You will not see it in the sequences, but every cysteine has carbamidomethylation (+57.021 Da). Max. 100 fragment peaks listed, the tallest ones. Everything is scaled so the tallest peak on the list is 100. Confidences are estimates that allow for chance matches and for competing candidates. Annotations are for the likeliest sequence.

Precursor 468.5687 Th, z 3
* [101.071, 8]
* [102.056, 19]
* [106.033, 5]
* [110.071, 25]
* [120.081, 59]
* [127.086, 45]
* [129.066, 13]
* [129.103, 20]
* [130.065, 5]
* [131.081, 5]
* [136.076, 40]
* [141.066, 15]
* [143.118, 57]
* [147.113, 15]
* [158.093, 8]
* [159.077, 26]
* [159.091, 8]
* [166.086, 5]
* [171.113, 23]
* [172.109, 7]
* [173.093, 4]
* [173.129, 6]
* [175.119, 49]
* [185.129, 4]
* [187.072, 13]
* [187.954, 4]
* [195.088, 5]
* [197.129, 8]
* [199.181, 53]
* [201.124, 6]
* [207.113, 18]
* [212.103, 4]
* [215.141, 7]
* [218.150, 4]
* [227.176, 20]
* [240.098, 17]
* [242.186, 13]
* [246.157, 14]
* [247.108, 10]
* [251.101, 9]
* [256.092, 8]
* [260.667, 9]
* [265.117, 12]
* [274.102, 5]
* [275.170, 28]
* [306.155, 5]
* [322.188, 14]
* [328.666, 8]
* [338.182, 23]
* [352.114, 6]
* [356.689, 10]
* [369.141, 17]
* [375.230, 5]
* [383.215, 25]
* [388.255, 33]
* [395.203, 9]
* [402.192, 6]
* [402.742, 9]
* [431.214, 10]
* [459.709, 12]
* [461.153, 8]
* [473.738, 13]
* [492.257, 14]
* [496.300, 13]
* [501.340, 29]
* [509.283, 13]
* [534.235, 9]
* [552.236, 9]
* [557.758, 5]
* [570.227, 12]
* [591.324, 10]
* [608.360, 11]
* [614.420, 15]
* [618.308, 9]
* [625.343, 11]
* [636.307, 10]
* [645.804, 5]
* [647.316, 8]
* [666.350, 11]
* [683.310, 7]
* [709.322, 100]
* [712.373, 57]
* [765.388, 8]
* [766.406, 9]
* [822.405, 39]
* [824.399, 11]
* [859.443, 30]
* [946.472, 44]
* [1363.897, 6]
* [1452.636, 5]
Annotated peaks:
ion	m/z
y1	175.12
y2	246.16
y3	383.22
y4	496.30
y5	625.34
y6	712.37
y6²⁺	356.69
y7	859.44
y8	946.47
y8²⁺	473.74
y12²⁺	645.80
b2	171.11
y1-NH3	158.09
a2	143.12
internal GES-H2O	256.09
internal GES	274.10
internal LHA	322.19
imm(E)	102.06
imm(H)	110.07
imm(F)	120.08
Interpretation: LGESASFSELHAR, probability 0.99
PTMs: none | Bond coverage: 10 of 12 | Protein match: Glucans biosynthesis glucosyltransferase H (opgH, Q9HUA6) | Protein positions: 28-40 | Protein's organism: Pseudomonas aeruginosa

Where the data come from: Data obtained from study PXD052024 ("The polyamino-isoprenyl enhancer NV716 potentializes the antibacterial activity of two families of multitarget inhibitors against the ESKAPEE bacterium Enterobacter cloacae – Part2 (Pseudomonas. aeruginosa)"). The sample analysed here came from Pseudomonas aeruginosa BWHPSA046. Recorded for this sample: strain: PAO1; material: total cell lysate; extract: streptavidin enrichment of desthiobiotin-clicked proteins. The protease used was trypsin. The measurements were made on Q Exactive Plus. Note that fragments of known charge are reported as if singly charged.